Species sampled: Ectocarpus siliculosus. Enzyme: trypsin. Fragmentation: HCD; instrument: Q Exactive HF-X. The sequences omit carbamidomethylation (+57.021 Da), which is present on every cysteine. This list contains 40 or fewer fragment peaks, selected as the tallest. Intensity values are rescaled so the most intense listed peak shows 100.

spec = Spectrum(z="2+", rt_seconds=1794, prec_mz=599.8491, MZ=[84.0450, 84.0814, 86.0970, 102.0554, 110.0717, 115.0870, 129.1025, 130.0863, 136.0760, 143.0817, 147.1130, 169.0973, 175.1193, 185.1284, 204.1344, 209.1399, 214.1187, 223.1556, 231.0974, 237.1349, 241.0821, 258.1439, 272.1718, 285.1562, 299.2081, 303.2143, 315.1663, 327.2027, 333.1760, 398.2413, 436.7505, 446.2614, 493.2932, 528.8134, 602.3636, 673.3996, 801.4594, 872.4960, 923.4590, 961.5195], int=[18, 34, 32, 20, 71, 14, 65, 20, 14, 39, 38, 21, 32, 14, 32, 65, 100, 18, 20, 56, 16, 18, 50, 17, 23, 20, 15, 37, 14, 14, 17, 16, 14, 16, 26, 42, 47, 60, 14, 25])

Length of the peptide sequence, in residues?
It contains 12 residues.

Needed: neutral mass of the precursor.
1197.684 Da, from (m/z − 1.00728) × 2.

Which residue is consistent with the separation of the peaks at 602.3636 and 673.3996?
The spacing of 71.0360 matches alanine (A), whose residue mass is 71.0371.

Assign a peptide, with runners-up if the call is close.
{"AAALAQAAIDRK": "secure"}

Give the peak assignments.
84.0450 → Q-17 immonium
84.0814 → K-17 immonium
86.0970 → L/I immonium
115.0870 → a2
129.1025 → y1-18
130.0863 → y1-17
143.0817 → b2
147.1130 → y1
185.1284 → internal AL
214.1187 → b3
299.2081 → a4
303.2143 → y2
327.2027 → b4
398.2413 → b5
436.7505 → y8(2+)
493.2932 → y9(2+)
528.8134 → y10(2+)
602.3636 → y5
673.3996 → y6
801.4594 → y7
872.4960 → y8

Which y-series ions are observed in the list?
y1, y2, y5, y6, y7, y8, y9 and y10.

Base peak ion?
The identity of the m/z 214.1187 peak is b3: the first 3 residues (AAA), charge 1+.

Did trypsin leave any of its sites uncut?
After R11; 1 in total.

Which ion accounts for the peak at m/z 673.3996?
The peak at m/z 673.3996 is y6: the last 6 residues (AAIDRK), charge 1+.